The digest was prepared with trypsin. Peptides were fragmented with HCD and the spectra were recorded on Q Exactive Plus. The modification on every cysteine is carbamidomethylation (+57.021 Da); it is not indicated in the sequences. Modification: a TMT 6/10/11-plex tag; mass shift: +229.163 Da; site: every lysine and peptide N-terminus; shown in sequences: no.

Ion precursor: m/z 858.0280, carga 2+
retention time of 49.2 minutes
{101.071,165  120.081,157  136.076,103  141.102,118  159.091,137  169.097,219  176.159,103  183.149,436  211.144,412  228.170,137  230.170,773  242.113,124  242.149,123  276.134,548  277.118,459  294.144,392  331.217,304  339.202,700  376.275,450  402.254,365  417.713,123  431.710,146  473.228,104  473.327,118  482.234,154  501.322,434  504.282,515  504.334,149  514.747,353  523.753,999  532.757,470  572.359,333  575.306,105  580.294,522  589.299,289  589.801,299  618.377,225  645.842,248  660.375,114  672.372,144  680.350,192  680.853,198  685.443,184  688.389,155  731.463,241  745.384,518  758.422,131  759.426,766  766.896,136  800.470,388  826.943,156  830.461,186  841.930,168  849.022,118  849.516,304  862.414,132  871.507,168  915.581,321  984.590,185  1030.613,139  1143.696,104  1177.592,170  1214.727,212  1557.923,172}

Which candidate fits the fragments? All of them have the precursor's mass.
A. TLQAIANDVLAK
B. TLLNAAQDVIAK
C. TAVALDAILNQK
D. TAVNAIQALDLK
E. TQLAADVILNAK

TAVALDAILNQK, choice C. In terms of matched b and y ions, the counts are 4 for A, 2 for B, 16 for C, 5 for D and 5 for E.

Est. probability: 0.99
Fragment assignments:
101.07  imm Q
230.17  whole tag
242.15  int. AVA
331.22  b1+
376.28  y1+
402.25  b2+
473.33  a3+
501.32  b3+
504.33  y2+
572.36  b4+
618.38  y3+
685.44  b5+
731.46  y4+
800.47  b6+
849.02  p-H2O++
849.52  p-NH3++
871.51  b7+
915.58  y6+
984.59  b8+
1030.61  y7+
1143.70  y8+
1214.73  y9+